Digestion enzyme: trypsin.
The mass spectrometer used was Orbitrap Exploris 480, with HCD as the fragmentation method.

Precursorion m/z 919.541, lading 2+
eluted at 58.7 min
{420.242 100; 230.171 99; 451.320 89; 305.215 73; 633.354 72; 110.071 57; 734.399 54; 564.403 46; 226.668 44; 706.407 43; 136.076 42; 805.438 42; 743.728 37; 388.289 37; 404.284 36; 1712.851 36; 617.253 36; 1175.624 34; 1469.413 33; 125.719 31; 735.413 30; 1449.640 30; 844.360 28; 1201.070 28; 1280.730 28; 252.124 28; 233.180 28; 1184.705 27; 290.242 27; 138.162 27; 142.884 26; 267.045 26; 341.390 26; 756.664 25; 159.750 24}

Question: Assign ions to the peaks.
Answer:
- 451.32: y1 +K(tmtpro)
- 564.40: y2 +L
- 420.24: b1 +(tmtpro)-D
- 633.35: b3 +VN
- 734.40: b4 +T
- 805.44: b5 +A
- 1175.62: b8 +LQE
- 706.41: a4
- 305.22: whole tag

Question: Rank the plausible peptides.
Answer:
#1 (tmtpro)-DVNTALQEVLK(tmtpro), probability 0.99

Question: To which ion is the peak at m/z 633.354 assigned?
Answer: The identity of the m/z 633.354 peak is b3: the first 3 residues (DVN), charge 1+.

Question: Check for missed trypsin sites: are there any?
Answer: There are none.

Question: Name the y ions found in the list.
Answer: y1 and y2.

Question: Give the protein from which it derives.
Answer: Small ribosomal subunit protein eS12 (RPS12, P25398), residues 13 to 23.